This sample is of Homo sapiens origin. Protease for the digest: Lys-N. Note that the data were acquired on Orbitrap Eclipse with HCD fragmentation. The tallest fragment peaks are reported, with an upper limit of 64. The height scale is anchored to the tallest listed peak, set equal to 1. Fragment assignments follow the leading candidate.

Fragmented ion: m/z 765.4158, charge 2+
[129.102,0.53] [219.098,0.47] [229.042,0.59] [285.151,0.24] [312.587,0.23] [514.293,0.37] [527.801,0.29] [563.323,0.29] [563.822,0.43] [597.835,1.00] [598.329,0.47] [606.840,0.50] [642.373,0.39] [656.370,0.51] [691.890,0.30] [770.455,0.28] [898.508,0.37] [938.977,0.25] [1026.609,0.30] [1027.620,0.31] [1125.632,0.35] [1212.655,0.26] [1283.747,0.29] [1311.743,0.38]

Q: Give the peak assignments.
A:
y2 219.098
b7 770.455
b8 898.508
b10^2 527.801
b11 1125.632
b11^2 563.323
b12 1212.655
b12^2 606.840
b13 1311.743
b13^2 656.370
b14^2 691.890
b12-H2O^2 597.835
b12-NH3^2 598.329
a13 1283.747

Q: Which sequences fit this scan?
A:
  KTREGVVQGVASVAE (near certain, 99%)

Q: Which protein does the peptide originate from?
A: Beta-synuclein (SNCB, Q16143), residues 43 to 57.

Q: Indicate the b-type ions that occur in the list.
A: b7, b8, b10, b11, b12, b13 and b14.